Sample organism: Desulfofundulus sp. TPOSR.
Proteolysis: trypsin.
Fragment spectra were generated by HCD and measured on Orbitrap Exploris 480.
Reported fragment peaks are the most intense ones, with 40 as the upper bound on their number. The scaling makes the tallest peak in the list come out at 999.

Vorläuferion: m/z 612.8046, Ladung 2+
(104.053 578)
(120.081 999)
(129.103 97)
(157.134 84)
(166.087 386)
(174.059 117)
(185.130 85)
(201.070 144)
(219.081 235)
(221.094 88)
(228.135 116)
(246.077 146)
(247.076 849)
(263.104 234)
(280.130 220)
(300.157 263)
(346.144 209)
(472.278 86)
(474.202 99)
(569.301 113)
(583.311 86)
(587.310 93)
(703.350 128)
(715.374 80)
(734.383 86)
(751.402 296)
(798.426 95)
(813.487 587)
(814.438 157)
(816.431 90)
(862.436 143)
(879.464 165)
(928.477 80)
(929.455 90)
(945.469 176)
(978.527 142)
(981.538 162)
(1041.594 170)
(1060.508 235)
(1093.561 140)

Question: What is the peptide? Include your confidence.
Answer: MDVQKTLENF (very strong)

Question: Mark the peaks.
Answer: immonium F 120.081 | b2 247.076 | immonium M 104.053 | y1 166.087 | y6 751.402 | a2 219.081 | y2-NH3 263.104 | y2 280.130 | b3 346.144 | b8 945.469 | y7 879.464 | y7-NH3 862.436 | y8 978.527 | y9 1093.561 | b6 703.350 | internal VQ 228.135 | b4 474.202 | b7-H2O 798.426 | b7 816.431 | internal KTLE 472.278 | y6-NH3 734.383

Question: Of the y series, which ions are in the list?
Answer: y1, y2, y6, y7, y8 and y9.

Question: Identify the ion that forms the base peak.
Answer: m/z 120.081 = immonium F; the immonium ion of phenylalanine.